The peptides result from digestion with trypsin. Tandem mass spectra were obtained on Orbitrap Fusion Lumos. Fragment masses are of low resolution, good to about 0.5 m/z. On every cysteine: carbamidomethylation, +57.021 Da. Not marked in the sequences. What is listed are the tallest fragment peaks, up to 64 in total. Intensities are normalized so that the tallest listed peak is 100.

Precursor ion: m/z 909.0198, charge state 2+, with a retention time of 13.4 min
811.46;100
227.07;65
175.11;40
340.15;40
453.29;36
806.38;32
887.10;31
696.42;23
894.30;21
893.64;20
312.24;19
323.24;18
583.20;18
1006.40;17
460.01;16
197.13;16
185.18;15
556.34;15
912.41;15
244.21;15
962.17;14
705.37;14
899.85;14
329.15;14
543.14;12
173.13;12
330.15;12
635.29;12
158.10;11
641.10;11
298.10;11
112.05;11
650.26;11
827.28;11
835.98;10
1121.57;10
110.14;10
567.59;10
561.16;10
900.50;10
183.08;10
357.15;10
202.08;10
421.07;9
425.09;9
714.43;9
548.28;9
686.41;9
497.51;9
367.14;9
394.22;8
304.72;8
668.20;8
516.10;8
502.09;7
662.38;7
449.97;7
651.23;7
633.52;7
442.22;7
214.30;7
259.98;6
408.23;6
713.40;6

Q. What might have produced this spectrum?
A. SRLLLLDTVTMQVTAR (very strong, 99%)

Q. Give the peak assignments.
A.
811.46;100 [b7]
227.07;65 [b2-NH3]
175.11;40 [y1]
340.15;40 [b3-NH3]
453.29;36 [b4-NH3 or y8++]
806.38;32 [y7]
887.10;31 [n/a]
696.42;23 [b6]
894.30;21 [n/a]
893.64;20 [n/a]
312.24;19 [n/a]
323.24;18 [n/a]
583.20;18 [n/a]
1006.40;17 [y9]
460.01;16 [n/a]
197.13;16 [n/a]
185.18;15 [n/a]
556.34;15 [n/a]
912.41;15 [b8]
244.21;15 [b2]
962.17;14 [n/a]
705.37;14 [y6]
899.85;14 [precursor-H2O++]
329.15;14 [a3 or y3-H2O]
543.14;12 [n/a]
173.13;12 [n/a]
330.15;12 [n/a]
635.29;12 [n/a]
158.10;11 [y1-NH3]
641.10;11 [n/a]
298.10;11 [n/a]
112.05;11 [n/a]
650.26;11 [n/a]
827.28;11 [n/a]
835.98;10 [n/a]
1121.57;10 [y10]
110.14;10 [n/a]
567.59;10 [n/a]
561.16;10 [n/a]
900.50;10 [n/a]
183.08;10 [n/a]
357.15;10 [b3]
202.08;10 [n/a]
421.07;9 [n/a]
425.09;9 [n/a]
714.43;9 [n/a]
548.28;9 [n/a]
686.41;9 [n/a]
497.51;9 [n/a]
367.14;9 [n/a]
394.22;8 [n/a]
304.72;8 [n/a]
668.20;8 [n/a]
516.10;8 [n/a]
502.09;7 [n/a]
662.38;7 [n/a]
449.97;7 [n/a]
651.23;7 [n/a]
633.52;7 [n/a]
442.22;7 [a4]
214.30;7 [n/a]
259.98;6 [n/a]
408.23;6 [n/a]
713.40;6 [n/a]